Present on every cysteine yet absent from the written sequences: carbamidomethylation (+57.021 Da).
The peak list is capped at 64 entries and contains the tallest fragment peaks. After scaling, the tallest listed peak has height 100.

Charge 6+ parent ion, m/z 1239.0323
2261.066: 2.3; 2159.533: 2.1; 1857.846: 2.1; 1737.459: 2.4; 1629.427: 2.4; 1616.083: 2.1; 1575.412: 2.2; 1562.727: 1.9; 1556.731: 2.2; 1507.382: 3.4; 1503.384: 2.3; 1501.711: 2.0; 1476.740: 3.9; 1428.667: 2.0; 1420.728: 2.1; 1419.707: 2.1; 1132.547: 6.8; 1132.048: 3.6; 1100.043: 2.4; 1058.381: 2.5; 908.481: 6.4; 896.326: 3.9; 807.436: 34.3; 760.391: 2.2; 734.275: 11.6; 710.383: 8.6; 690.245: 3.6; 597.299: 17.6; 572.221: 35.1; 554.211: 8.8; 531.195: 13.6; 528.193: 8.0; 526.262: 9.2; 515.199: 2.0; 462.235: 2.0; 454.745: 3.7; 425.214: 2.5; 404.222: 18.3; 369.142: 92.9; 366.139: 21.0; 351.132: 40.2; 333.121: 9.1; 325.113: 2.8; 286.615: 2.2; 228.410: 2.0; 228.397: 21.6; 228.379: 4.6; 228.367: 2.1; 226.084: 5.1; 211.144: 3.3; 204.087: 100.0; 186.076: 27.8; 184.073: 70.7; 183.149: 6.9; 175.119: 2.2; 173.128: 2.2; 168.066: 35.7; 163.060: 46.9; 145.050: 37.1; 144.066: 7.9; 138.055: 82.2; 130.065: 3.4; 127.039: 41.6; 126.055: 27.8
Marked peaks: -
Proposed peptides: unassigned

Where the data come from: The study covers Spodoptera frugiperda and Trichoplusia ni. Sample details: strain: Sf9; material: whole cell lysate; medium: IPL-41 medium without additives; time: 4 days; extract: tryptic glycopeptides, IP-HILIC enriched; fraction: IP-HILIC fraction 37. The digestion used trypsin. The mass spectrometer was Orbitrap Exploris 480.